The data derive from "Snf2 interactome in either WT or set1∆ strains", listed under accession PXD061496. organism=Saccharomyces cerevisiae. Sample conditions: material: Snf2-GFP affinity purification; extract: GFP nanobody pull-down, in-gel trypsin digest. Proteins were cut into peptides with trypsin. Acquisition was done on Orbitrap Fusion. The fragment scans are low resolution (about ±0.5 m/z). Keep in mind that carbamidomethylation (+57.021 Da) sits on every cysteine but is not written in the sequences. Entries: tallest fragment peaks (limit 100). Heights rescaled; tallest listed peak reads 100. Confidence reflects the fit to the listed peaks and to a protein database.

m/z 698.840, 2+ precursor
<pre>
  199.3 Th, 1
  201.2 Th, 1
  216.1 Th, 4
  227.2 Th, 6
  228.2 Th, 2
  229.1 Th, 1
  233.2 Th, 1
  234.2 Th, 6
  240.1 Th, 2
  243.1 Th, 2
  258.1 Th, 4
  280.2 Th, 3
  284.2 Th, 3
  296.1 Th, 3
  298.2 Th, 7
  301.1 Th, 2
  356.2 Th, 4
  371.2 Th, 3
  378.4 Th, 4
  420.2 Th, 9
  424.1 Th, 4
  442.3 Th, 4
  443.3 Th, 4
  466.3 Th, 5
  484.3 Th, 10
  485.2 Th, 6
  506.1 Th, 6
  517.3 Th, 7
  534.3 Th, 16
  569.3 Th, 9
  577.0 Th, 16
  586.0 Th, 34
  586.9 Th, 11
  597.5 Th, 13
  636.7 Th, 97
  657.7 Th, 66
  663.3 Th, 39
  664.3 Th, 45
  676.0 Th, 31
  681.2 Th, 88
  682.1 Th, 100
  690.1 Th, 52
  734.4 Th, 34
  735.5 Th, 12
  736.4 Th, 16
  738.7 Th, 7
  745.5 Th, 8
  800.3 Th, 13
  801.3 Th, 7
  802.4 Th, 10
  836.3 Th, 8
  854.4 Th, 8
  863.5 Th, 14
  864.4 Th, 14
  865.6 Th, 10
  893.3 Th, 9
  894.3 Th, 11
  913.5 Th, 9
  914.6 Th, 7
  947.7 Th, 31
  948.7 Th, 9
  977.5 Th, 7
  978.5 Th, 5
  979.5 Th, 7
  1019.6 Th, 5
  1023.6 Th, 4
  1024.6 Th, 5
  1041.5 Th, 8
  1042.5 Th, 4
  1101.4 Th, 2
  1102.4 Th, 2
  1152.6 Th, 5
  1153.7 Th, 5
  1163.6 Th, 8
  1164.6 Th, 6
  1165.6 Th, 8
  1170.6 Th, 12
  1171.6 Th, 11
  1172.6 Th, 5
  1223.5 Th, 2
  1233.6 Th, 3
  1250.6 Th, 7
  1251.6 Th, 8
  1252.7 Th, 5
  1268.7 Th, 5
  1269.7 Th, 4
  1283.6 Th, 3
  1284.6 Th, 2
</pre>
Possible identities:
* ILEQIDENWSK with a sodium ion in place of a proton (+21.982 Da) (unlocalised), high
Observed mass: 1395.665 Da
Fragment annotation: 199.3 -> a2, 216.1 -> y2-H2O, 227.2 -> b2, 234.2 -> y2, 356.2 -> b3, 420.2 -> y3, 466.3 -> b4-H2O, 484.3 -> b4, 517.3 -> y4-NH3, 534.3 -> y4, 577.0 -> y9-H2O 2+, 586.0 -> y9 2+, 597.5 -> b5, 663.3 -> y5, 690.1 -> parent-H2O 2+, 734.4 -> b6, 735.5 -> b6 iso1, 800.3 -> y6, 801.3 -> y6 iso1, 863.5 -> b7, 913.5 -> y7, 977.5 -> b8, 978.5 -> b8 iso1, 1023.6 -> y8-H2O, 1041.5 -> y8, 1042.5 -> y8 iso1, 1152.6 -> y9-H2O, 1163.6 -> b9, 1164.6 -> b9 iso1, 1170.6 -> y9, 1171.6 -> y9 iso1, 1233.6 -> b10-NH3, 1250.6 -> b10, 1283.6 -> y10, 1284.6 -> y10 iso1